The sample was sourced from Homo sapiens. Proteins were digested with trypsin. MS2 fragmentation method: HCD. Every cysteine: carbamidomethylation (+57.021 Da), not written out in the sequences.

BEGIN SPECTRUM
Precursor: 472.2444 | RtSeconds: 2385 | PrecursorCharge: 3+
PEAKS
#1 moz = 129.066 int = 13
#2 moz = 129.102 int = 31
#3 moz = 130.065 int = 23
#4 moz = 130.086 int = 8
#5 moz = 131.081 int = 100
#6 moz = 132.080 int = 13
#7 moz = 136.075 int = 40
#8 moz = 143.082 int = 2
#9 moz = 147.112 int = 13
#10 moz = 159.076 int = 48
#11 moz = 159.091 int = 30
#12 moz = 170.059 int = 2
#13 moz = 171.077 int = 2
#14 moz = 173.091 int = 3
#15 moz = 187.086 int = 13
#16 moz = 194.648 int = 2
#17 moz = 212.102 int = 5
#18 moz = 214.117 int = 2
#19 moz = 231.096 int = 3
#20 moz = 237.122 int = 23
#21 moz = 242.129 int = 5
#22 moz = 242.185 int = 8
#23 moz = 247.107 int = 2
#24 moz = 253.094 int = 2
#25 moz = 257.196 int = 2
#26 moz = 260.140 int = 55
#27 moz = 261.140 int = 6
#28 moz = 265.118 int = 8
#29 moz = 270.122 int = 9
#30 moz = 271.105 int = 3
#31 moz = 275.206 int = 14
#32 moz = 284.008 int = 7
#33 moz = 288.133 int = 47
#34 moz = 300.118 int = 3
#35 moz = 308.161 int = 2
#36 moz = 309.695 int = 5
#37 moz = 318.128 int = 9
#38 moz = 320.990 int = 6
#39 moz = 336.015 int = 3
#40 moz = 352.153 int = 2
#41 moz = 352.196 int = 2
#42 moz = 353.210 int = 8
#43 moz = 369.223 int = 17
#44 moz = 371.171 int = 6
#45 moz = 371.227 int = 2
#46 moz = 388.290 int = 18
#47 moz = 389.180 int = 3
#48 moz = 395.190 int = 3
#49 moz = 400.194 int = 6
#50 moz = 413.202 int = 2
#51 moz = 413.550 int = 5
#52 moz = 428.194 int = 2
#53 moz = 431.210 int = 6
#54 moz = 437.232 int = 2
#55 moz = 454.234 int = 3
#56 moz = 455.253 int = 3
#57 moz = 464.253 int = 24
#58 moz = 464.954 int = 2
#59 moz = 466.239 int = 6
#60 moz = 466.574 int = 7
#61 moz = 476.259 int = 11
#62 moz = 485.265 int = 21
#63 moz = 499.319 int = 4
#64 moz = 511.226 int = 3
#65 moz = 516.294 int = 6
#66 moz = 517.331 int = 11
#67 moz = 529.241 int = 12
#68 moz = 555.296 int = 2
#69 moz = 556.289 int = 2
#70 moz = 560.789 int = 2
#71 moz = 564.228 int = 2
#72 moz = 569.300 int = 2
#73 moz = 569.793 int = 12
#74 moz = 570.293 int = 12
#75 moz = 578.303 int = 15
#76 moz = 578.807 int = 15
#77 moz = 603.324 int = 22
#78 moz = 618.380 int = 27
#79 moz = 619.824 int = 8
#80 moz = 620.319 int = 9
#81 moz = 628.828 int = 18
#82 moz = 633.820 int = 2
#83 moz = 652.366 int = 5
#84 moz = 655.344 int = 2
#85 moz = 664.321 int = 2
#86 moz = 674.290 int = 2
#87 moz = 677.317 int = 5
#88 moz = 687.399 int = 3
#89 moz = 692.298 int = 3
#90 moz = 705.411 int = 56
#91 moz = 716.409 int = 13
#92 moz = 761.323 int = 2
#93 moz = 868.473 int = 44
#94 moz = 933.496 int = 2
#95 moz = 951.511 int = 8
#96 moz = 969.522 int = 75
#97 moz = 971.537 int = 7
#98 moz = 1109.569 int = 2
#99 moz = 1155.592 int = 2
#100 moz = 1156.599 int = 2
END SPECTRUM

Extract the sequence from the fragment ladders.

Precursor record: m/z 472.2444 | charge 3+ | neutral mass 1413.711 Da.

y ladder, starting at 19.018 for water plus a proton, read from the C-terminus:
y1 147.112: +128.094 = K
y2 275.206: +128.094 = K
y3 388.290: +113.084 = L/I
y4 517.331: +129.041 = E
y5 618.380: +101.049 = T
y6 705.411: +87.031 = S
y7 868.473: +163.062 = Y
y8 969.522: +101.049 = T
y9 1155.592: +186.070 = W
From the last y ion up to MH+: 259.13 = a gap that fits K + M (order open)

Combined: [gap 259.13]WTYSTELKK. These steps give only the mass of each gap. Each L may be isoleucine.

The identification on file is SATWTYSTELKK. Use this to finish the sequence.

259.13 = SAT (calculated 259.117)
The whole peptide comes to 1413.714 Da, against 1413.711 measured.

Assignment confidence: near certain
Assignments: {"y1": 147.112, "y2": 275.206, "y3": 388.290, "y3 2+": 194.648, "y4": 517.331, "y5": 618.380, "y5 2+": 309.695, "y6": 705.411, "y6 2+": 353.210, "y7": 868.473, "y8": 969.522, "y8 2+": 485.265, "y9": 1155.592, "y9 2+": 578.303, "y10 2+": 628.828, "b2": 159.076, "y1-H2O": 129.102, "y1-NH3": 130.086, "y2-H2O": 257.196, "y4-H2O": 499.319, "y6-H2O": 687.399, "y8-H2O": 951.511, "y8-H2O 2+": 476.259, "y9-H2O 2+": 569.300, "y9-NH3 2+": 569.793, "y10-H2O 2+": 619.824, "y10-NH3 2+": 620.319, "y11-H2O 2+": 655.344, "b4-H2O": 428.194, "b5-H2O": 529.241, "b6-H2O": 692.298, "a2": 131.081, "precursor-H2O 3+": 466.239, "AT internal": 173.091, "TE internal": 231.096, "TY-CO internal": 237.122, "LK internal": 242.185, "TY-H2O internal": 247.107, "TW-CO internal": 260.140, "TY internal": 265.118, "TW-H2O internal": 270.122, "TW internal": 288.133, "STE-H2O internal": 300.118, "STE internal": 318.128, "TWT-H2O internal": 371.171, "ELK internal": 371.227, "TWT internal": 389.180, "STEL internal": 431.210, "imm. Y": 136.075, "imm. W": 159.091, "precursor-H2O 3+ M+1": 466.574, "y9-NH3 2+ M+1": 570.293, "y9 2+ M+1": 578.807, "y9 M+1": 1156.599}